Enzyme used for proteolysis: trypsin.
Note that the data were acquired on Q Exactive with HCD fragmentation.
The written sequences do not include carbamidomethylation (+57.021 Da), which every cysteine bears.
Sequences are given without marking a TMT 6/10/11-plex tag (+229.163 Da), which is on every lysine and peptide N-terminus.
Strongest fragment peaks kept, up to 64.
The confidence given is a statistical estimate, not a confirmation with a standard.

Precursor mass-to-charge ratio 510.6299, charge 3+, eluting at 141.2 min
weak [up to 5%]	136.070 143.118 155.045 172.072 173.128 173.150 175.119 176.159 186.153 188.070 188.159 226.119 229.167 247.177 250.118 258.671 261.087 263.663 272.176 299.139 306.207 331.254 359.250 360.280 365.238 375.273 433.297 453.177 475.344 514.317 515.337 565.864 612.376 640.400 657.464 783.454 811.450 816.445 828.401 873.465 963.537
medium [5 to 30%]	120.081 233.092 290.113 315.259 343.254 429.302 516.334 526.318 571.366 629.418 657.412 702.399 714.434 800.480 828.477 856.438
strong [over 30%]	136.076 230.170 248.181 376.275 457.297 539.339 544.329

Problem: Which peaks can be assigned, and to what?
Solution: 376.275 = y1, 539.339 = y2, 702.399 = y3, 816.445 = y4, 873.465 = y5, 343.254 = b1, 457.297 = b2, 544.329 = b3, 657.412 = b4, 714.434 = b5, 828.477 = b6, 359.250 = y1-NH3, 856.438 = y5-NH3, 526.318 = b3-H2O, 811.450 = b6-NH3, 315.259 = a1, 429.302 = a2, 516.334 = a3, 629.418 = a4, 800.480 = a6, 172.072 = internal GN, 136.076 = Imm-Y, 230.170 = whole tag

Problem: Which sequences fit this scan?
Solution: LNSIGNYYK - almost certain